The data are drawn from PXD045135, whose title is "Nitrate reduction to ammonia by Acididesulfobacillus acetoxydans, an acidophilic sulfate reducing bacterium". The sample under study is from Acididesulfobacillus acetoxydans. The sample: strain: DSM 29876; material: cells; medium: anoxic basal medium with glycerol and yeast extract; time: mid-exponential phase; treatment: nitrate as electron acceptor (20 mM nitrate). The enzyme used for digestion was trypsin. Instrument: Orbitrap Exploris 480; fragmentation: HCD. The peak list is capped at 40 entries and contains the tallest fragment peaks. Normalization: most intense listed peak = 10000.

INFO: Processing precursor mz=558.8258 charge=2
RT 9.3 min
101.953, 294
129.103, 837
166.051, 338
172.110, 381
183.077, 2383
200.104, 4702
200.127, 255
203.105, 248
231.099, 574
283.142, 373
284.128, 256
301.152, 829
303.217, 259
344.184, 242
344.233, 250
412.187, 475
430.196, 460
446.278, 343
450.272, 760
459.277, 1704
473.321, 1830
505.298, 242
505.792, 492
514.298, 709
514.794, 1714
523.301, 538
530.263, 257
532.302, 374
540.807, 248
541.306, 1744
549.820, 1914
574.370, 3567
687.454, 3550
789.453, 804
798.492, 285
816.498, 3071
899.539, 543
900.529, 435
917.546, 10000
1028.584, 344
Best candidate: AQTELTGLRK
Confidence: confident
Modifications: none
Theoretical neutral mass: 1115.6299 Da
Protein match: Flagellar motor switch protein FliG (DEACI_0269, A0A8S0Y0A7)
Organism: Acididesulfobacillus acetoxydans
Measured neutral mass: 1115.637 Da
Order not shown by the fragments: G7-L8, R9-K10
Interpreted peaks:
101.953, 294 ?
129.103, 837 y_1-H2O
166.051, 338 ?
172.110, 381 a_2
183.077, 2383 b_2-NH3
200.104, 4702 b_2
200.127, 255 ?
203.105, 248 internal TE-CO
231.099, 574 internal TE
283.142, 373 b_3-H2O
284.128, 256 b_3-NH3
301.152, 829 b_3
303.217, 259 y_2
344.184, 242 internal TEL
344.233, 250 y_6++
412.187, 475 b_4-H2O
430.196, 460 b_4
446.278, 343 ?
450.272, 760 y_8-H2O++
459.277, 1704 y_8++
473.321, 1830 y_4
505.298, 242 ?
505.792, 492 ?
514.298, 709 y_9-H2O++
514.794, 1714 y_9-NH3++
523.301, 538 y_9++
530.263, 257 ?
532.302, 374 ?
540.807, 248 ?
541.306, 1744 ?
549.820, 1914 p-H2O++
574.370, 3567 y_5
687.454, 3550 y_6
789.453, 804 ?
798.492, 285 y_7-H2O
816.498, 3071 y_7
899.539, 543 y_8-H2O
900.529, 435 ?
917.546, 10000 y_8
1028.584, 344 y_9-NH3